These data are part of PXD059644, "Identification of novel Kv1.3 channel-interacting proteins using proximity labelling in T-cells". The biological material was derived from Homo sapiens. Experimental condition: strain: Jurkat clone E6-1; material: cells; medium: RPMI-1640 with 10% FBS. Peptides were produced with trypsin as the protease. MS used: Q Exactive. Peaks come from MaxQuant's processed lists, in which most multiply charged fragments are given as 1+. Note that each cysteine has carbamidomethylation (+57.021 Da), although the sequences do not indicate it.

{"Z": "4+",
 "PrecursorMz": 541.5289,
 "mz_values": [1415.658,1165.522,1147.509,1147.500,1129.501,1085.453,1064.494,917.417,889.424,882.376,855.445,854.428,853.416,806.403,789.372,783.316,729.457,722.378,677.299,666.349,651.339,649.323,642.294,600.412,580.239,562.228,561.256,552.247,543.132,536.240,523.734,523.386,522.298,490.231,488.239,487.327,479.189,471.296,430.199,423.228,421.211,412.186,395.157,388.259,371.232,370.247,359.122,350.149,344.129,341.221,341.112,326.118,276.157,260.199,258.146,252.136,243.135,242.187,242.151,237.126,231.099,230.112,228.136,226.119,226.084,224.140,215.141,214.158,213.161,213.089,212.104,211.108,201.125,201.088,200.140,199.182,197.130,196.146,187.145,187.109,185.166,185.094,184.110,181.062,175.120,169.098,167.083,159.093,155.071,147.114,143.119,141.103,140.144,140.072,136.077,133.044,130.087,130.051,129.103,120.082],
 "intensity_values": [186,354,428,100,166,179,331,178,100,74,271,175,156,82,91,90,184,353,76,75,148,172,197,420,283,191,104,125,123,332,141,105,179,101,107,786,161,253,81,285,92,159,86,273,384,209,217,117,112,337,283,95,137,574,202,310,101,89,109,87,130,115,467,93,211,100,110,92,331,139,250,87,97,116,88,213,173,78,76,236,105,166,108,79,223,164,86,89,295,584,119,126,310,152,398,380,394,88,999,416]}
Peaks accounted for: y1 = 147.114 | y2 = 260.199 | y3 = 388.259 | y4 = 487.327 | y5 = 600.412 | y6 = 729.457 | b3 = 359.122 | b10 = 1165.522 | y1-H2O = 129.103 | y1-NH3 = 130.087 | y2-H2O = 242.187 | y3-H2O = 370.247 | y3-NH3 = 371.232 | b2-H2O = 226.084 | b3-H2O = 341.112 | b8-H2O = 917.417 | b9-H2O++ = 523.734 | b10-H2O = 1147.500 | internal IVQ = 341.221 | internal PDH = 350.149 | internal PDHE = 479.189 | internal PDHET = 580.239 | internal PDHETP = 677.299
Best hit: ENDVKPDHETPATEIVQLK
P(correct): 90%
Mods: none; Precursor mass error: +0.4 ppm; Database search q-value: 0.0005; Protein's organism: Homo sapiens; Measured neutral mass: 2162.086 Da; Order not shown by the fragments: E1-D3, V4-T10, P11-T13